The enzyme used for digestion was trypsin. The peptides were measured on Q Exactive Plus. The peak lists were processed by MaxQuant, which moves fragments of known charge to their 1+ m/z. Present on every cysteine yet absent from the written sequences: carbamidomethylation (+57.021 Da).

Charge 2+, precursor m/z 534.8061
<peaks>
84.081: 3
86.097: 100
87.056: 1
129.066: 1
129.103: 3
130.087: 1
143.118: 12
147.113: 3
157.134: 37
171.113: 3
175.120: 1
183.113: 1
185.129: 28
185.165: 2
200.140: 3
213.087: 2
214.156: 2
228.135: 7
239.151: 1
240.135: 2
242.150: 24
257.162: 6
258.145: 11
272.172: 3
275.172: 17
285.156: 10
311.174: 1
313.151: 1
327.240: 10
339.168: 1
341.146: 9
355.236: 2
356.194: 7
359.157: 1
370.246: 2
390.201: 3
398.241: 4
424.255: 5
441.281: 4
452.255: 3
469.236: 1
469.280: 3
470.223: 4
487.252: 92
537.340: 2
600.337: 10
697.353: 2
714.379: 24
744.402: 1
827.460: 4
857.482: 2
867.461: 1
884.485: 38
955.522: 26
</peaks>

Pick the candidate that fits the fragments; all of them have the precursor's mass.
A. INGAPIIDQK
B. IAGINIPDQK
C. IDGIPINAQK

Option B: IAGINIPDQK. b and y ions with a match: 7 for A, 13 for B and 3 for C.

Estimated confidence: near certain
Ion assignments: 84.081 = imm. K-NH3, 86.097 = imm. L/I, 87.056 = imm. N, 129.066 = int(AG), 129.103 = y1-H2O, 130.087 = y1-NH3, 143.118 = int(GI-CO), 147.113 = y1, 157.134 = a2, 171.113 = int(GI), 185.129 = b2, 200.140 = int(IN-CO), 213.087 = int(PD), 214.156 = a3, 228.135 = int(IN), 242.150 = b3, 257.162 = y2-H2O, 258.145 = y2-NH3, 275.172 = y2, 285.156 = int(GIN), 327.240 = a4, 341.146 = int(PDQ), 355.236 = b4, 356.194 = int(AGIN), 390.201 = y3, 398.241 = int(GINI), 441.281 = a5, 452.255 = b5-NH3, 469.280 = b5, 470.223 = y4-NH3, 487.252 = y4, 600.337 = y5, 697.353 = y6-NH3, 714.379 = y6, 827.460 = y7, 867.461 = y8-NH3, 884.485 = y8, 955.522 = y9